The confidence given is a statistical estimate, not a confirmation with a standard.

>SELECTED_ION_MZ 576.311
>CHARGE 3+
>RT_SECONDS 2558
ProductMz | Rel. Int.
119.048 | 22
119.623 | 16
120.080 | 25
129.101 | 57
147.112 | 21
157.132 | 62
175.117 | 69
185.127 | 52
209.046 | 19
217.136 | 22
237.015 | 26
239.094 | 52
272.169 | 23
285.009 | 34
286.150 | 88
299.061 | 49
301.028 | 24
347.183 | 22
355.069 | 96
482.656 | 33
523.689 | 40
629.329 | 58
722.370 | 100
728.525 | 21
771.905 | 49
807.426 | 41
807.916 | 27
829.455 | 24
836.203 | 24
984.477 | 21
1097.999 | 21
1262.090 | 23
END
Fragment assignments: 175.12 [y1+ +R], 272.17 [y2+ +P], 629.33 [y12++], 722.37 [y13++ +W], 771.91 [y14++ +V], 807.43 [y15++ +A], 185.13 [b2+ +LA], 984.48 [y10-H2O+], 157.13 [a2+]
Assignment: LAVWVRPGTTEASSPR
Reliability: highly likely, 90%
Mods: none
Elemental formula: C76H123N23O23
Cleavages seen: 6 of 15
Source protein: CRISPR-associated protein Cas5/DevS (devS, A0A0K2GAG9)
Precursor neutral mass: 1725.911 Da
Residues the ladder does not order: V5-S14

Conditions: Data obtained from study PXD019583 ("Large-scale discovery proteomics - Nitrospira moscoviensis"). The sample derives from Nitrospira moscoviensis. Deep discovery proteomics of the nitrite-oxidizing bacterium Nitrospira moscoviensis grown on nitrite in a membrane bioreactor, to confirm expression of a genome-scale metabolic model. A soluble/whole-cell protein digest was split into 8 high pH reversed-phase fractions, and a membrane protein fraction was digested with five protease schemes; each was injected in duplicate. Recorded for this sample: run type: fraction series; strain: M-1; genome: NZ_CP011801.1; material: cells; medium: NOB mineral salts medium with nitrite; setting: membrane bioreactor, steady state; extract: soluble protein fraction, high pH reversed-phase fractionated; fraction: high pH fraction 8. The proteins had been digested by trypsin. MS/MS acquired on Q Exactive.